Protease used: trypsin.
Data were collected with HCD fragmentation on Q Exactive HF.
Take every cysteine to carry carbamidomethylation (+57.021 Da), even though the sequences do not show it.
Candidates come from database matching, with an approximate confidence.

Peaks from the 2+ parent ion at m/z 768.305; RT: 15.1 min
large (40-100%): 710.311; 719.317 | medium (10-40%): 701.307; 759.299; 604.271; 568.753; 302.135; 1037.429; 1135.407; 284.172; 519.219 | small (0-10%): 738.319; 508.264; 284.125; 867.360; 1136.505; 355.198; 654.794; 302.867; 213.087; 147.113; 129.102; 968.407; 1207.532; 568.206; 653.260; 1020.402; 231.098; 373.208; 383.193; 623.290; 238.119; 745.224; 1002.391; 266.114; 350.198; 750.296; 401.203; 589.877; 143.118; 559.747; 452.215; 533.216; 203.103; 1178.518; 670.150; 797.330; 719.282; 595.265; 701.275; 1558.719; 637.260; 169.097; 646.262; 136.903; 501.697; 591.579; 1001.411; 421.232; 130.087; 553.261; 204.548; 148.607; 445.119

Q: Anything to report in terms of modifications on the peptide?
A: Yes. Present: phosphorylation on S5.

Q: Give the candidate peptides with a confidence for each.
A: ETAVS[+79.9663]TEDDSHHK (fairly confident)

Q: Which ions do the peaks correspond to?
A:
y1-H2O	129.102
y1-NH3	130.087
y1	147.113
a2	203.103
b2-H2O	213.087
b2	231.098
b3-H2O	284.125
y2	284.172
b3	302.135
a4	373.208
b4-H2O	383.193
b4	401.203
y3	421.232
y4	508.264
y9-H3PO4++	519.219
b5	568.206
y10-H3PO4++	568.753
y11-H3PO4++	604.271
y5	623.290
b12-H3PO4++	646.262
y11++	653.260
y12-H3PO4++	654.794
p-H3PO4++	719.317
y6	738.319
p-H2O++	759.299
y7	867.360
y8	968.407
y9-H3PO4	1037.429
y9	1135.407
y10-H3PO4	1136.505
y11-H3PO4	1207.532